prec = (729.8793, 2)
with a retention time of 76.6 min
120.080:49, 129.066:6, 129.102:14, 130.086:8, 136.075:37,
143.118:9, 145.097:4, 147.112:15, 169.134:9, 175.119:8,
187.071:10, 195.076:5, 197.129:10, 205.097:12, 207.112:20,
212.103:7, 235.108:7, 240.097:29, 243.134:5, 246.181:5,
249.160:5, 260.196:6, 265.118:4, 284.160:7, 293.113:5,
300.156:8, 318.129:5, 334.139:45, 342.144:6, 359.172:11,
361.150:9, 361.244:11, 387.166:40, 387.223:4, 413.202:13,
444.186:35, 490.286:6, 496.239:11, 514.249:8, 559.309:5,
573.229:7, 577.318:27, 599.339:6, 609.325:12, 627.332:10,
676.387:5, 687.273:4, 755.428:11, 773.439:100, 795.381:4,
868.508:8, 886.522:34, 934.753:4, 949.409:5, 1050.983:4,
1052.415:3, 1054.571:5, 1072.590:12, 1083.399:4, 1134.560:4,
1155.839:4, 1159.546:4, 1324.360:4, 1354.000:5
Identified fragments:
m/z 147.112: y1
m/z 260.196: y2
m/z 361.244: y3
m/z 490.286: y4
m/z 577.318: y5
m/z 676.387: y6
m/z 773.439: y7
m/z 387.223: y7^2
m/z 886.522: y8
m/z 1072.590: y10
m/z 240.097: b2
m/z 387.166: b3
m/z 444.186: b4
m/z 573.229: b5
m/z 129.102: y1-H2O
m/z 130.086: y1-NH3
m/z 559.309: y5-H2O
m/z 755.428: y7-H2O
m/z 868.508: y8-H2O
m/z 1054.571: y10-H2O
m/z 212.103: a2
m/z 359.172: a3
m/z 169.134: int(PV-CO)
m/z 187.071: int(GE)
m/z 197.129: int(PV)
m/z 205.097: int(FG)
m/z 243.134: int(EL)
m/z 284.160: int(PVS)
m/z 300.156: int(GEL)
m/z 318.129: int(SET)
m/z 334.139: int(FGE)
m/z 413.202: int(PVSE)
m/z 514.249: int(PVSET)
m/z 627.332: int(PVSETL)
m/z 120.080: Imm-F
Proposed peptides:
1. (pyro)-QQFGELPVSETLK: 0.99
Mods: cyclisation to pyroglutamate on the N-terminus
Bonds covered: 11 of 12
Observed mass: 1457.744 Da

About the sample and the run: Species: Homo sapiens. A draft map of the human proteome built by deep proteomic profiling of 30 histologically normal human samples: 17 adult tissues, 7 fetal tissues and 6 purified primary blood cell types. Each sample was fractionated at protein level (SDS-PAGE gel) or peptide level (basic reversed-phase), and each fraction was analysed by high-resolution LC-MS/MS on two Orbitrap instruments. Recorded for this sample: clinical group: histologically normal; time: adult; material: gallbladder; extract: basic reversed-phase peptide fractionation; method: basic reversed-phase fractionation, LTQ Orbitrap Elite; fraction: 09. The digesting enzyme was trypsin. MS/MS fragmentation: HCD.